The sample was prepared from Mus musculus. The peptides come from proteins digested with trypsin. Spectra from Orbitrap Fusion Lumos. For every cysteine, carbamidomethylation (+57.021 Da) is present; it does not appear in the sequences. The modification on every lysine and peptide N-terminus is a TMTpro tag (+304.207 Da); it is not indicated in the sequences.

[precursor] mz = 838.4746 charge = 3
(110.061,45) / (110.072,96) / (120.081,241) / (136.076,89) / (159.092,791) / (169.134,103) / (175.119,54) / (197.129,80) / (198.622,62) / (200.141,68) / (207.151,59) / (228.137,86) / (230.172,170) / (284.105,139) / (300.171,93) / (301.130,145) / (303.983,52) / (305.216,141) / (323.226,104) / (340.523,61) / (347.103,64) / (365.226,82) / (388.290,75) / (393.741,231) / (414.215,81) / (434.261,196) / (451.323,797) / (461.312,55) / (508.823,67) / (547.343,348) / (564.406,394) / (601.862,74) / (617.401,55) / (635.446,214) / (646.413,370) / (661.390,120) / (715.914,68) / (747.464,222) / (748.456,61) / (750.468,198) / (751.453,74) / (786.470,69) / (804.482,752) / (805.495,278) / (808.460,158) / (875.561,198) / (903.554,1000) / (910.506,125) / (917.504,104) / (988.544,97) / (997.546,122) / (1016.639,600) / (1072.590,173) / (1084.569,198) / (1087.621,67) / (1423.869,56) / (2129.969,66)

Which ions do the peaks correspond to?
y1 451.32 | y2 564.41 | y3 635.45 | y4 750.47 | y5 910.51 | y6 997.55 | y7 1084.57 | b1 434.26 | b2 547.34 | b3 646.41 | b4 747.46 | b5 804.48 | b6 903.55 | b7 1016.64 | b5-18 786.47 | a6 875.56 | internal-NL-28 200.14 | internal-NL 228.14 | internal-LW 300.17 | internal-WN 301.13 | internal-CDA 347.10 | internal-LWN 414.22 | immonium W 159.09 | tag ion 305.22

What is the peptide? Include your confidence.
ELVTGVLWNLSSCDALK
Conf.: very high
Alternatives: nothing close

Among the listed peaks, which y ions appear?
y1, y2, y3, y4, y5, y6 and y7.